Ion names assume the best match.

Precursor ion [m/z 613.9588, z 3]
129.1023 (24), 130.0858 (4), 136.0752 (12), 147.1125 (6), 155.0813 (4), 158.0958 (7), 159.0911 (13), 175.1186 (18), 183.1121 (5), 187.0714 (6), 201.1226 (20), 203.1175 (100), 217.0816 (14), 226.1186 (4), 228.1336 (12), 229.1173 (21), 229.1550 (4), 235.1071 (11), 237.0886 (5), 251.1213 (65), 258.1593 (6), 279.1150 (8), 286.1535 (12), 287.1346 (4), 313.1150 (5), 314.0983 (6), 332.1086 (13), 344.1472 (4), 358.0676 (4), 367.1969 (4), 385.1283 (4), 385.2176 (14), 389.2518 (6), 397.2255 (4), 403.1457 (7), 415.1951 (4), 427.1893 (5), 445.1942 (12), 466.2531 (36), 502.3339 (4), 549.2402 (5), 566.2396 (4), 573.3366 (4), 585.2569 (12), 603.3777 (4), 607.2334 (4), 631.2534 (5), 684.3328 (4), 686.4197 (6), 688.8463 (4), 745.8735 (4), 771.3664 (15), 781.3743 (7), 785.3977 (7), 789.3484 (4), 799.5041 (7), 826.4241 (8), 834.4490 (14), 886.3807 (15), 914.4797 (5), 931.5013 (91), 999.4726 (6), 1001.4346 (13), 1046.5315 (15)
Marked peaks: 129.10 [y1-H2O]; 130.09 [y1-NH3]; 147.11 [y1]; 251.12 [a2]; 279.12 [b2]; 314.10 [int DTD-H2O]; 332.11 [int DTD]; 344.15 [int DLD]; 389.25 [y3]; 403.15 [int ADTD]; 445.19 [int DTDL]; 466.25 [y8^2+]; 502.33 [y4]; 603.38 [y5]; 781.37 [y14^2+]; 834.45 [y7]; 914.48 [y8-NH3]; 931.50 [y8]; 1046.53 [y9]
Candidate sequences:
  FMADTDLDPGC[Propionamide]TLNKK: medium
Precursor neutral mass: 1838.855 Da

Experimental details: Organism of origin: Mus musculus. Recorded for this sample: strain: Pkd1 flox/flox; Pax8rtTA; TetOCre; material: primary kidney cell culture; extract: anti-Anks3 immunoprecipitate, 75 kDa gel band. Peptides were produced with trypsin as the protease. Instrument used: Q Exactive Plus.